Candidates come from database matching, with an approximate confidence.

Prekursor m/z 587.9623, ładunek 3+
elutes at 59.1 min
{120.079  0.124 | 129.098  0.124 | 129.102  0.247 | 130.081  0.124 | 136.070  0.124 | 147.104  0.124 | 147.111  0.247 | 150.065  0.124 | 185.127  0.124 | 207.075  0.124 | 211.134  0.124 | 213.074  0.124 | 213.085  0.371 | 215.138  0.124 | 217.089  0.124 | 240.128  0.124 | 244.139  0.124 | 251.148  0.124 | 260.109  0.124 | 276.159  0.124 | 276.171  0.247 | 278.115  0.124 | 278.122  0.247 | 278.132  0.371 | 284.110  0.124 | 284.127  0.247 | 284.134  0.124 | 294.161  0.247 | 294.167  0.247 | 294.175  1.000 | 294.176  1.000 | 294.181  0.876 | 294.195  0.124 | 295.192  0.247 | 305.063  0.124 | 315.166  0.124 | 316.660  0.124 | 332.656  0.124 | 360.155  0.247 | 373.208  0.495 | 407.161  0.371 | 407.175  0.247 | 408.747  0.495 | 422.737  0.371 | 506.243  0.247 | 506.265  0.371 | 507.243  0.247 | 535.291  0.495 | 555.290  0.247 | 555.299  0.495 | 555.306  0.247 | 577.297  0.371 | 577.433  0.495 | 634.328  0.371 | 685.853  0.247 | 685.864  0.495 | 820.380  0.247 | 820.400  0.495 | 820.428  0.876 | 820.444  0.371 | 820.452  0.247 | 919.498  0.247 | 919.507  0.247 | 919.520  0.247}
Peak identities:
imm F 120.08
y1-H2O+ 129.10
y1+ 147.11
y2-H2O+ 276.17
b3-H3PO4+ 278.12
y2+ 294.18
b2+ 305.06
int. GSVA 315.17
b6-H3PO4++ 316.66
int. PDF 360.16
b7-H3PO4++ 373.21
b4-H3PO4+ 407.16
b8-H3PO4++ 422.74
y4+ 506.27
prec-H3PO4+++ 555.30
y5+ 577.30
b14-H3PO4++ 685.85
y8+ 820.43
y9+ 919.50
What it could be: {"S(+79.97)HAEKPLVGSVAPDFK": 0.99}
Modified residues: phosphorylation on S1
Calculated mass: 1760.8499 Da
Precursor error: +8.6 ppm
Backbone bonds with an ion: 7 of 15
From protein: Peroxiredoxin (thioredoxin peroxidase, Q9FE86)
Organism: Chlamydomonas reinhardtii
Neutral mass: 1760.865 Da
Specificity: one end was not made by the enzyme
Order not fixed by the main ion series: S1-H2, A3-L7, G9-V11, P13-D14

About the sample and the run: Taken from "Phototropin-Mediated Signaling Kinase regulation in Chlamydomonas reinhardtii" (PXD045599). Material from Chlamydomonas reinhardtii was analysed. The enzyme used for digestion was trypsin. The instrument used was TripleTOF 5600.